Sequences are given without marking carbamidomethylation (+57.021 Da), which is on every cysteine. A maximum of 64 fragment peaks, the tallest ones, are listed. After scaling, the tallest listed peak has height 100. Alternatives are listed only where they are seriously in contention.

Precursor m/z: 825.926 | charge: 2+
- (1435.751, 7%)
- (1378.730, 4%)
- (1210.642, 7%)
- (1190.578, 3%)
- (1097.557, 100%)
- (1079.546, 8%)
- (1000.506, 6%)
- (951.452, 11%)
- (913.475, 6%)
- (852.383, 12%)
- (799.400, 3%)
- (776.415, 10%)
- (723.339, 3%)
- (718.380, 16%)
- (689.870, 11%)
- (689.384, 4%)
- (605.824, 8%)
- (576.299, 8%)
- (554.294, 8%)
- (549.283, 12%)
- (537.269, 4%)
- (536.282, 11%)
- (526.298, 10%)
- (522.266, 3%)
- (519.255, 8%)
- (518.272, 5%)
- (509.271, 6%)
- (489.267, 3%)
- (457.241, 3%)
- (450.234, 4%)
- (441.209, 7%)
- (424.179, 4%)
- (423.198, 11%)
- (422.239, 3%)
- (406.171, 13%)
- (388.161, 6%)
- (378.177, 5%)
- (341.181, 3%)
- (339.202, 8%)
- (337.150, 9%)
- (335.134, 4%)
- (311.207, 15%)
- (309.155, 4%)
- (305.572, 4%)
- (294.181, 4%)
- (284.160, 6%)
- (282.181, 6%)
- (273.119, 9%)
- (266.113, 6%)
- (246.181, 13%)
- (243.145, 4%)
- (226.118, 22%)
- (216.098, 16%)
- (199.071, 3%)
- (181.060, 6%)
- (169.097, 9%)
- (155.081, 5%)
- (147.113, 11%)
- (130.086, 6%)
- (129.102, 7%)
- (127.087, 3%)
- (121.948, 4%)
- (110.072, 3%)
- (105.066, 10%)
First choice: SQGPALPSHSLSNEVK - 99%
Modifications: none; Elemental formula: C70H115N21O25; Share of listed intensity explained: 71%; Bond coverage: 12 of 15; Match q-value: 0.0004; Precursor neutral mass: 1649.837 Da; Order not fixed by the main ion series: S1-Q2, P4-A5, N13-E14
Peak identities: 147.113 -> y1, 246.181 -> y2, 489.267 -> y4, 576.299 -> y5, 689.384 -> y6, 776.415 -> y7, 913.475 -> y8, 457.241 -> y8++, 1000.506 -> y9, 1097.557 -> y10, 549.283 -> y10++, 1210.642 -> y11, 605.824 -> y11++, 1378.730 -> y13, 689.870 -> y13++, 1435.751 -> y14, 718.380 -> y14++, 216.098 -> b2, 273.119 -> b3, 441.209 -> b5, 554.294 -> b6, 129.102 -> y1-H2O, 130.086 -> y1-NH3, 1079.546 -> y10-H2O, 199.071 -> b2-NH3, 423.198 -> b5-H2O, 424.179 -> b5-NH3, 536.282 -> b6-H2O, 537.269 -> b6-NH3, 526.298 -> a6, 127.087 -> internal GP-CO, 155.081 -> internal GP, 169.097 -> internal PA, 226.118 -> internal GPA, 282.181 -> internal PAL, 339.202 -> internal GPAL, 522.266 -> internal PSHSL, 110.072 -> imm. H

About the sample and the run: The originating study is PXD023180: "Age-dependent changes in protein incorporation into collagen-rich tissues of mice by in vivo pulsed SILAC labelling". Material from Mus musculus was analysed. Conditions of this sample: treatment: pulsed SILAC heavy lysine diet. Proteins were proteolysed with trypsin. The method of fragmentation was HCD.